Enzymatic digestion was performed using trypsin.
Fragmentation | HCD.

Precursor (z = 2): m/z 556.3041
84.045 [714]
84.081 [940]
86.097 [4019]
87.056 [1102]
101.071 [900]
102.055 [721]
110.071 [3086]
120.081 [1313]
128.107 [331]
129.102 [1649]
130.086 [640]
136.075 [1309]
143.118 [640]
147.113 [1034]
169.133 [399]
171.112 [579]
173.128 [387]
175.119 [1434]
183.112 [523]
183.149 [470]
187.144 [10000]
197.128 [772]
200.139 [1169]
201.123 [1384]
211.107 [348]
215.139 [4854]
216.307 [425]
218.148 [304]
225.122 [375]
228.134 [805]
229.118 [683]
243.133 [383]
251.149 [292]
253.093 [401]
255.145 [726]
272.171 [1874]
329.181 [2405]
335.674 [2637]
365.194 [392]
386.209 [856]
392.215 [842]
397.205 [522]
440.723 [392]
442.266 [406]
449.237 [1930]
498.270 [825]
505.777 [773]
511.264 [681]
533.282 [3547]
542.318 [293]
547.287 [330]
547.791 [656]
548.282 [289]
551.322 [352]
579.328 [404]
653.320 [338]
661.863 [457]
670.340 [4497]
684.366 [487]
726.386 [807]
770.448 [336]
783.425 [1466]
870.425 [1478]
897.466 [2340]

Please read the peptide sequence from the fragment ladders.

Precursor at m/z 556.3041 and 2+, hence neutral mass 1110.594 Da.

y series, read from the C-terminus, beginning at water plus a proton (19.018):
y1 175.119: +156.101 = R
y2 272.171: +97.052 = P
y4 533.282: +261.111 = maybe F + N; order not shown
y5 670.340: +137.058 = H
y6 783.425: +113.085 = L/I
y7 897.466: +114.041 = N
MH+ minus the last y ion: 214.13 = maybe L/I + T; order not shown

From a start of one proton (1.007), the b ions read from the N-terminal end:
b2 215.139: +214.132 = maybe L/I + T; order not shown
b3 329.181: +114.042 = N
b4 442.266: +113.085 = L/I
b5 579.328: +137.062 = H
b6 726.386: +147.058 = F
Step from the final b ion to the whole peptide (MH+ - H2O): 367.20 = a gap (residues unknown)

Between the cleavages of b 726.386 and y 272.171, by the precursor mass: 114.05 = N

So far the sequence reads [214.132 Da]NLHFNPR, with masses in place of the unread parts. L is written for L/I.

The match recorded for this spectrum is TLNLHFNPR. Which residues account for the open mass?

TL weighs 214.132, for the gap of 214.132.
Peptide mass: 1110.593 Da (calculated).

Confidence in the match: 99%
Fragment ions:
* 175.12 = y1+
* 272.17 = y2+
* 533.28 = y4+
* 670.34 = y5+
* 335.67 = y5++
* 783.43 = y6+
* 392.22 = y6++
* 897.47 = y7+
* 449.24 = y7++
* 505.78 = y8++
* 215.14 = b2+
* 329.18 = b3+
* 442.27 = b4+
* 579.33 = b5+
* 726.39 = b6+
* 255.15 = y2-NH3+
* 653.32 = y5-NH3+
* 440.72 = y7-NH3++
* 197.13 = b2-H2O+
* 187.14 = a2+
* 547.79 = parent-NH3++
* 200.14 = int. LN-CO
* 228.13 = int. LN
* 251.15 = int. LH
* 365.19 = int. NLH
* 86.10 = immonium L/I
* 87.06 = immonium N
* 110.07 = immonium H
* 120.08 = immonium F